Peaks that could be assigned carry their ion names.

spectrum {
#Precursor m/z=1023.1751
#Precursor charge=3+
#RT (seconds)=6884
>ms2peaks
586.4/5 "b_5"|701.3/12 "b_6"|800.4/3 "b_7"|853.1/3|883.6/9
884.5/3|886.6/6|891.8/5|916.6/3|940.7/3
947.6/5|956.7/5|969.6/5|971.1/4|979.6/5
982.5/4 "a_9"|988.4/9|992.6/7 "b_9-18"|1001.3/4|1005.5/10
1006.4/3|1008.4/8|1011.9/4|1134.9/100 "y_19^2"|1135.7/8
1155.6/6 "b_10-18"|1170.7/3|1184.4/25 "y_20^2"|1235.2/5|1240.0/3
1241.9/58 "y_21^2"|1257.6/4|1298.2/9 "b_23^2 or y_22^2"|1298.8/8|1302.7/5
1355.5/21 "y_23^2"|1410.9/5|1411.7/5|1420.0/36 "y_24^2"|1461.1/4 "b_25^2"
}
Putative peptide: [Carbamidomethyl]-TAENLDVPIYLHPAPVNSDIYQSYYK
Estimated probability: 35%
Also possible: other 65%

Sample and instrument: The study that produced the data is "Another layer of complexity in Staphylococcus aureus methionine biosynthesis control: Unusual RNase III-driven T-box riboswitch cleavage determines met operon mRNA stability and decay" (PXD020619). Source species: Staphylococcus aureus subsp. aureus str. Newman. The protease here was trypsin. Ions fragmented via CID. Fragment m/z values are accurate only to about 0.5.